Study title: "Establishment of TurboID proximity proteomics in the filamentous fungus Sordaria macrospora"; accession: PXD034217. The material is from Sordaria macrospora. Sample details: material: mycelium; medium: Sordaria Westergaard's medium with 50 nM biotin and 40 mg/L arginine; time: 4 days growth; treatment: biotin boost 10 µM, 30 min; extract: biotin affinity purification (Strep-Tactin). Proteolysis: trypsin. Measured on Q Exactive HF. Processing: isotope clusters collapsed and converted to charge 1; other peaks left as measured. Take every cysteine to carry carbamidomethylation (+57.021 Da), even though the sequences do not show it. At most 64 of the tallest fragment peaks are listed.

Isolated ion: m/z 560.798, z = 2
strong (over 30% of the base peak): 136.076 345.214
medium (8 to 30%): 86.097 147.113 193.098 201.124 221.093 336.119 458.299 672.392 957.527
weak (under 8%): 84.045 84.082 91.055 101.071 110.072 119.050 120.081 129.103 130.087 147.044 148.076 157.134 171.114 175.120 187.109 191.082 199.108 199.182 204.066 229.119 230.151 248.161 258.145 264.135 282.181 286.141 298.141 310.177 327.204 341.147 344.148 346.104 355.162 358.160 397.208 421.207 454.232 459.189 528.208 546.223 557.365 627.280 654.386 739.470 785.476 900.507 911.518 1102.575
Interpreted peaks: 147.11 y1 +K; 248.16 y2 +T; 345.21 y3 +P; 458.30 y4 +L; 557.37 y5 +V; 672.39 y6 +S[Formyl]; 785.48 y7 +L; 900.51 y8 +D; 957.53 y9 +G; 221.09 b2 +YG; 336.12 b3 +D; 129.10 y1-H2O; 130.09 y1-NH3; 230.15 y2-H2O; 327.20 y3-H2O; 654.39 y6-H2O; 546.22 b5-H2O; 193.10 a2; 171.11 internal PT-CO; 199.11 internal PT; 201.12 internal DL-CO; 229.12 internal DL; 286.14 internal GDL; 344.15 internal DLS[Formyl]; 84.08 immonium K-NH3; 86.10 immonium L/I; 136.08 immonium Y
Likeliest peptide: YGDLS[Formyl]VLPTK
Certainty: good
Elemental formula: C51H81N11O17
Matched intensity: 82%
Bond coverage: 9 of 9
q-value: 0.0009
Stretches of unproven order: none